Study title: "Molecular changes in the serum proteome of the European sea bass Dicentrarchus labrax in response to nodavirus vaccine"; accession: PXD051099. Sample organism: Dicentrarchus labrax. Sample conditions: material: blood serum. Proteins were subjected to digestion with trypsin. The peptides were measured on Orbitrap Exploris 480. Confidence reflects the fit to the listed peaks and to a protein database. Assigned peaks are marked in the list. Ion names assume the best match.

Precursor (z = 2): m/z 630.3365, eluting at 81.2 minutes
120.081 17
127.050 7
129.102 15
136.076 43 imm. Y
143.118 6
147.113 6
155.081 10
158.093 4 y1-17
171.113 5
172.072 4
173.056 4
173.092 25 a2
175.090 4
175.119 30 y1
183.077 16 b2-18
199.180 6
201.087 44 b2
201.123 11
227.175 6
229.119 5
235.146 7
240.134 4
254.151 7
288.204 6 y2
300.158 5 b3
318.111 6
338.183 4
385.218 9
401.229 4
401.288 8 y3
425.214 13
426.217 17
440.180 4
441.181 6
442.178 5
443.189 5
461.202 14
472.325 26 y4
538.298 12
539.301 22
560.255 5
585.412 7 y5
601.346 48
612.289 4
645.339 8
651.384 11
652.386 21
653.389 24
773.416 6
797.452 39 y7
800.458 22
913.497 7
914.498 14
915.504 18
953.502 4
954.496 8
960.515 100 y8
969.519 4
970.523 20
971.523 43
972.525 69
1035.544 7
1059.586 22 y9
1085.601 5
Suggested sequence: EAVYN(-nh3)DIALLR - 0.75